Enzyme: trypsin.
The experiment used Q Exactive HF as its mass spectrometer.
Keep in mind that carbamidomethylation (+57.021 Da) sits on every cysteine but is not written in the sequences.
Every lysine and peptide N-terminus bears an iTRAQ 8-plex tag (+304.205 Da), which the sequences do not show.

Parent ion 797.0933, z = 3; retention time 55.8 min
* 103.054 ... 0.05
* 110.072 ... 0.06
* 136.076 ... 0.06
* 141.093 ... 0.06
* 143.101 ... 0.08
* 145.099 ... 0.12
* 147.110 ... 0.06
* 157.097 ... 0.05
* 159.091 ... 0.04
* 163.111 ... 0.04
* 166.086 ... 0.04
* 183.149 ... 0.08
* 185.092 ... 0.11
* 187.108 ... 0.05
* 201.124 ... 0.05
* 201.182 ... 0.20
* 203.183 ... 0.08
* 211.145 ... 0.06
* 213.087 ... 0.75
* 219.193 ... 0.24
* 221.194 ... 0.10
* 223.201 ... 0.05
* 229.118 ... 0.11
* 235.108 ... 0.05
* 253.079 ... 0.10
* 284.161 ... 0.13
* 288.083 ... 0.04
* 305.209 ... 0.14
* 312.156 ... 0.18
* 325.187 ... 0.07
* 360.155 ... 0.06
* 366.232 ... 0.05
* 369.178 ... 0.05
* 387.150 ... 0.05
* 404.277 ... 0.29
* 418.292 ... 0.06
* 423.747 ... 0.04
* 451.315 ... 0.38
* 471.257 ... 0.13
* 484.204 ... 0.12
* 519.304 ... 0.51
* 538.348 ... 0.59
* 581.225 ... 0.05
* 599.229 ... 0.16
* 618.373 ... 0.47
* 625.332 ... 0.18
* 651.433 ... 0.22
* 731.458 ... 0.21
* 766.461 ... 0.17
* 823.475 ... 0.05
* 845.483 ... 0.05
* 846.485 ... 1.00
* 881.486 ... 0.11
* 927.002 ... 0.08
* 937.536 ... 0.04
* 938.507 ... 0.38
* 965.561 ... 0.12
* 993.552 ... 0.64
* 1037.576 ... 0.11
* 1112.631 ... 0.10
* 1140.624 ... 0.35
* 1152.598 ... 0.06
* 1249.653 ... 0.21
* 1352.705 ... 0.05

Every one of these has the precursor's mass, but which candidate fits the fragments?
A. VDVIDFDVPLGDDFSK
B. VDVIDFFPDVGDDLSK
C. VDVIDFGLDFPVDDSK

Select B (VDVIDFFPDVGDDLSK).

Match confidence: high, 99%
Matched peaks: 451.315 is y1+; 538.348 is y2+; 651.433 is y3+; 766.461 is y4+; 881.486 is y5+; 938.507 is y6+; 1037.576 is y7+; 1152.598 is y8+; 1249.653 is y9+; 625.332 is y9++; 404.277 is b1+; 519.304 is b2+; 618.373 is b3+; 731.458 is b4+; 846.485 is b5+; 993.552 is b6+; 1140.624 is b7+; 1352.705 is b9+; 965.561 is a6+; 1112.631 is a7+; 157.097 is VG internal; 185.092 is PD-CO internal; 201.124 is LS internal; 213.087 is PD internal; 229.118 is ID internal; 288.083 is GDD internal; 312.156 is PDV internal; 360.155 is FPD internal; 369.178 is PDVG internal; 387.150 is DVGD internal; 484.204 is PDVGD internal; 599.229 is PDVGDD internal